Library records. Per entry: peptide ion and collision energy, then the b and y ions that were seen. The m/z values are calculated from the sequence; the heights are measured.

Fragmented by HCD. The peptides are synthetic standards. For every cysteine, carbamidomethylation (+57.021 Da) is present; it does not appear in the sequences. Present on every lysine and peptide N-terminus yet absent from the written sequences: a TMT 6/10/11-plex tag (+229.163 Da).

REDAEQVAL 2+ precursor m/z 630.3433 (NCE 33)
132.102 3 y1; 203.139 5 y2; 302.207 1 y3; 351.193 1 b4++; 386.271 1 b1; 415.714 8 b5++;
479.743 42 b6++; 529.277 29 b7++; 564.796 26 b8++; 630.341 100 b3; 701.378 1 b4; 830.421 3 b5;
958.479 8 b6; 1057.548 3 b7; 1128.585 1 b8

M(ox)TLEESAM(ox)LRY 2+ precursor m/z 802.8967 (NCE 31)
377.206 50 b1; 451.266 25 y3; 478.253 25 b2; 591.337 25 b3; 720.380 50 b4; 756.371 75 y6;
849.423 50 b5; 885.413 25 y7; 1007.492 50 b7; 1014.456 25 y8; 1127.540 100 y9; 1228.588 50 y10

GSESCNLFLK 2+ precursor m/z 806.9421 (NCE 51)
287.192 71 b1; 374.224 67 b2; 376.276 45 y1; 489.360 15 y2; 503.266 100 b3; 590.298 53 b4;
636.428 5 y3; 750.329 39 b5; 864.372 55 b6; 977.456 3 b7

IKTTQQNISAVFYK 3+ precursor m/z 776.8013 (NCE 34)
343.254 5 b1; 350.760 2 b2++; 376.276 33 y1; 451.807 7 b4++; 515.837 14 b5++; 539.339 33 y2;
579.866 35 b6++; 636.887 100 b7++; 686.407 44 y3; 693.429 47 b8++; 736.945 37 b9++; 772.464 23 b10++;
785.476 23 y4; 821.998 16 b11++; 856.513 16 y5; 943.545 30 y6; 993.575 2 y13++; 1030.666 2 b5;
1056.629 5 y7; 1170.672 2 y8; 1272.768 2 b7

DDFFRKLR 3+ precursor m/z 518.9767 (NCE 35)
175.119 47 y1; 288.203 7 y2; 323.234 2 y3++; 345.197 40 b1; 455.735 5 b5++; 460.224 80 b2;
474.819 2 y5++; 548.353 100 y6++; 605.867 39 y7++; 607.292 9 b3; 634.364 7 b6++; 645.461 5 y3;
690.906 44 b7++; 754.361 4 b4

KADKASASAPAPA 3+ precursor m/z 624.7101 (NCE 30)
187.108 93 y2; 258.145 1 y3; 355.198 7 y4; 387.250 2 b3++; 601.397 2 b5++; 644.913 1 b6++;
680.432 5 b7++; 723.948 13 b8++; 759.466 49 b9++; 773.492 3 b3; 807.993 10 b10++; 843.511 100 b11++

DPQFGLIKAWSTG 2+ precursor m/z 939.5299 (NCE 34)
345.197 100 b1; 442.250 2 b2; 570.308 12 b3; 679.416 35 b8++; 714.934 32 b9++; 717.377 8 b4;
767.435 4 y12++; 774.398 7 b5; 807.974 24 b10++; 851.490 14 b11++; 878.493 16 y6; 887.482 14 b6;
902.014 9 b12++; 991.577 8 y7; 1000.567 11 b7; 1161.683 10 y9; 1308.751 7 y10; 1436.810 2 y11;
1533.863 23 y12

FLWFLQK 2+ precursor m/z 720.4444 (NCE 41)
376.276 43 y1; 377.239 100 b1; 490.323 85 b2; 504.334 41 y2; 617.418 38 y3; 676.402 52 b3;
764.487 36 y4; 823.470 37 b4; 936.555 13 b5; 950.566 22 y5; 1063.650 12 y6; 1064.613 9 b6